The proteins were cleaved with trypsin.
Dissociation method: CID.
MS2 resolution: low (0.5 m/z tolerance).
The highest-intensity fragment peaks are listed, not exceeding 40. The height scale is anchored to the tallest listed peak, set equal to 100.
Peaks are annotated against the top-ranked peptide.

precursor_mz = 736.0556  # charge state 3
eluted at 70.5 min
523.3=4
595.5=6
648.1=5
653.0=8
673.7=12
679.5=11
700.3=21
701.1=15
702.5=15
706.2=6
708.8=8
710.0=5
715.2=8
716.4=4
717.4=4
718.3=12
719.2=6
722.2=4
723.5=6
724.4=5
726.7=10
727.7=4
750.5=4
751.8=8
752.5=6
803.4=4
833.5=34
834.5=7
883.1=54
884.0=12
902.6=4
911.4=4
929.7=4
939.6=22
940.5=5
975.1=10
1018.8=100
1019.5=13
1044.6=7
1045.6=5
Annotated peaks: y11 2+ 595.5; y12 2+ 653.0; y13 2+ 702.5; y15 2+ 833.5; y16 2+ 883.1; y17 2+ 939.6; y18 2+ 975.1; y19 2+ 1018.8; y19 3+ 679.5; b8 803.4; b9 902.6; b6-H2O 523.3
Best hit: AVSAIVYVVDAADRENMAIAK (almost certain, 99%)
Mods: none
Chemical formula: C96H160N26O31S
Mass error: -0.6 ppm
Share of listed intensity explained: 57%
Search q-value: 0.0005
Precursor neutral mass: 2205.145 Da
Stretches of unproven order: A1-V2, Y7-V8, A11-K21